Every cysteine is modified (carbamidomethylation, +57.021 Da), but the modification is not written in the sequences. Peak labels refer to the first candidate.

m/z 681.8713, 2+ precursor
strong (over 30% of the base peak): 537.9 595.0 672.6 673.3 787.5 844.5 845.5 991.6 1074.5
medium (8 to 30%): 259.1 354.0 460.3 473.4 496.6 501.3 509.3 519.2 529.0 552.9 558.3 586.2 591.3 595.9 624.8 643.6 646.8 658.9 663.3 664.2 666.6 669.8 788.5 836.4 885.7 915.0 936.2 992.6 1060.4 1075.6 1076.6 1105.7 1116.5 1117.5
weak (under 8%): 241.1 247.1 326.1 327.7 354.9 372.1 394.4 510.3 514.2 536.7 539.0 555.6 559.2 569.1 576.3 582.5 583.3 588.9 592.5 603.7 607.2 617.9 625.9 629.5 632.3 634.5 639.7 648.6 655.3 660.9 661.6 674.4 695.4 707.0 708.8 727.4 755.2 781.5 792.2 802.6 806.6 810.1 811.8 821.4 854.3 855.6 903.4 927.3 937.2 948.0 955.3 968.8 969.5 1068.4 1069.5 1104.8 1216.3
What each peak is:
844.5 y8
991.6 y9
672.6 p-H2O 2+
787.5 y7
845.5 y8 M+1
496.6 y9 2+
558.3 b5-H2O
992.6 y9 M+1
552.9 y10 2+
591.3 y5
501.3 b4-H2O
788.5 y7 M+1
259.1 b2
460.3 y4
519.2 b4
372.1 b3
241.1 b2-H2O
576.3 b5
903.4 b8
655.3 b6-H2O
592.5 y5 M+1
Peptide call: EEIFGPVMSLLK [0.99]
Formula: C63H103N13O18S
Theoretical neutral mass: 1361.7265 Da
Explained intensity: 35%
Organism: Ceratopteris richardii

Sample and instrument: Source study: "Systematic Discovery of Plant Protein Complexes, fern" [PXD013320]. The sample originates from Ceratopteris richardii. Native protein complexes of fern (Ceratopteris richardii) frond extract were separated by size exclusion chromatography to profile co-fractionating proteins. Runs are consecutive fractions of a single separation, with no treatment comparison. Sample details: run type: fraction series; material: frond extract; extract: native extract, size exclusion chromatography. Protease used: trypsin. Spectra from Orbitrap Fusion. MS2 resolution: low (0.5 m/z tolerance).